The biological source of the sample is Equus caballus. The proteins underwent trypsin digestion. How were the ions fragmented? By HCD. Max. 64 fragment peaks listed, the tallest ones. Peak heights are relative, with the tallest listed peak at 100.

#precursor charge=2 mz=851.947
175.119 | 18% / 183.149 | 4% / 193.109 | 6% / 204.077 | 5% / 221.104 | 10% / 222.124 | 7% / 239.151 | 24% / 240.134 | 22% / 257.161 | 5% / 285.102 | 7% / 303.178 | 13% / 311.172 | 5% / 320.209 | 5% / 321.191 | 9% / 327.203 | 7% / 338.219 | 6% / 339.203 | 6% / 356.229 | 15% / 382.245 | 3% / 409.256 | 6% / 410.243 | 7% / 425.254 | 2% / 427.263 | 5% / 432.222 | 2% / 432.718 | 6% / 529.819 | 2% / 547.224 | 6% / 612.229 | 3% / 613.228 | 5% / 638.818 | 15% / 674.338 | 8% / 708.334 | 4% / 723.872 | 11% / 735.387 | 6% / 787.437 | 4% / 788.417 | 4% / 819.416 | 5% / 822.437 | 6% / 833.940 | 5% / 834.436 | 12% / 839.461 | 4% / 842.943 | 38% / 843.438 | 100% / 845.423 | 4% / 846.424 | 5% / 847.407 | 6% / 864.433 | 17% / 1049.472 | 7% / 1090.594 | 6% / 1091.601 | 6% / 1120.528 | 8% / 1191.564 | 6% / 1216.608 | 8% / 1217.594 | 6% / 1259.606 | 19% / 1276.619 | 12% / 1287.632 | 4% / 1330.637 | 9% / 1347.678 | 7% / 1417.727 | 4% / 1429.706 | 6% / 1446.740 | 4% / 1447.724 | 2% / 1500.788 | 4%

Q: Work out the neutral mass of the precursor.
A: Applying (m/z − 1.00728) × 2 yields 1701.879 Da.

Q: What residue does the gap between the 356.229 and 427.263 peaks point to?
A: Subtraction gives 71.034, which matches the residue mass of alanine (A) (71.037).

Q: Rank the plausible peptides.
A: QKVAPLSDEFREGAR - near certain

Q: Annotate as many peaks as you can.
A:
precursor-NH3++: 843.44
precursor-H2O++: 842.94
b2-H2O: 239.15
b2-NH3: 240.13
y11-NH3: 1259.61
y1: 175.12
y7: 864.43
y11++: 638.82
b3: 356.23
y3: 303.18
y11: 1276.62
y13++: 723.87
y12-NH3: 1330.64
y12++: 674.34
y9-NH3: 1049.47
y12: 1347.68
b4-NH3: 410.24
y6: 735.39
b3-NH3: 339.20
b8-NH3: 822.44
b4-H2O: 409.26
y13-NH3: 1429.71
y7++: 432.72
y7-NH3: 847.41
b3-H2O: 338.22
b2: 257.16
b4: 427.26
y7-H2O: 846.42
b8: 839.46
y13: 1446.74
y4: 432.22